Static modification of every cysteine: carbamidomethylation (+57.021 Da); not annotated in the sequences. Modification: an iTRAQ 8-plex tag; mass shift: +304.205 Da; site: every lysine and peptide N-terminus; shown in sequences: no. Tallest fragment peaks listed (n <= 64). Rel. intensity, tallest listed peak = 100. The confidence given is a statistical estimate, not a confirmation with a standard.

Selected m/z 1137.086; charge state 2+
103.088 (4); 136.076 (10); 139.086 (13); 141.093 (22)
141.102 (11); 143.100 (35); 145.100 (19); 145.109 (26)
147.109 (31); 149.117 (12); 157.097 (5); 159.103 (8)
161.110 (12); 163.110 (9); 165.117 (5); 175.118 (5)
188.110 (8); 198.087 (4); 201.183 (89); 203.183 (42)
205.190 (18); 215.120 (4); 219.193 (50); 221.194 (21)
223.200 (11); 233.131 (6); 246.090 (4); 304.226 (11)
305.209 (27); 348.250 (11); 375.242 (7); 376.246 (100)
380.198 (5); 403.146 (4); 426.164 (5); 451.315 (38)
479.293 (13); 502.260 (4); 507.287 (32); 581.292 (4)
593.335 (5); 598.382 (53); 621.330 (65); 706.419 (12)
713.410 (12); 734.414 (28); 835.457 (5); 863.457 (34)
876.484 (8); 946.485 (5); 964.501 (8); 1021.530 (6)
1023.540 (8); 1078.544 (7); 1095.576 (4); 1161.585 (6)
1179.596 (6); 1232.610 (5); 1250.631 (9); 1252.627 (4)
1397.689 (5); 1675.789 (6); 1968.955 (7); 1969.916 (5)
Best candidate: AMNLETGGTAFYDFK, 99%
Modifications: only the fixed ones | Molecular formula: C89[13C]14H157N23[15N]2O30S | Calculated mass: 2272.1659 Da | Intensity explained: 50% | Cleavages seen: 14 of 14 | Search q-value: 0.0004 | Organism: Microcystis aeruginosa | Observed mass: 2272.157 Da
Fragment annotation: 136.076 is immonium Y | 246.090 is internal MN | 305.209 is cleaved tag | 348.250 is a1 | 376.246 is b1 | 426.164 is internal FYD | 451.315 is y1 | 479.293 is a2 | 507.287 is b2 | 593.335 is a3 | 598.382 is y2 | 621.330 is b3 | 706.419 is a4 | 713.410 is y3 | 734.414 is b4 | 835.457 is a5 | 863.457 is b5 | 946.485 is b6-H2O | 964.501 is b6 | 1021.530 is b7 | 1023.540 is y5 | 1078.544 is b8 | 1161.585 is b9-H2O | 1179.596 is b9 | 1232.610 is b10-H2O | 1250.631 is b10 | 1397.689 is b11 | 1675.789 is b13

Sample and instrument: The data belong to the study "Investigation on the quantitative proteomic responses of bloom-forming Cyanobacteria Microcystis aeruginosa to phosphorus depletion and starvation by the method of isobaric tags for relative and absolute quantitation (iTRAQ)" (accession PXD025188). Source species: Microcystis aeruginosa. The sample: strain: FACHB-905; material: cells; medium: BG-11 with varied phosphorus; time: 7 days; mixed conditions: phosphorus 5.4 mg/L (2 replicates), 0.054 mg/L (3 replicates), 0 mg/L (3 replicates); fraction: SCX fraction 5. Enzyme used for proteolysis: trypsin. Instrument: Q Exactive HF (fragmentation by HCD).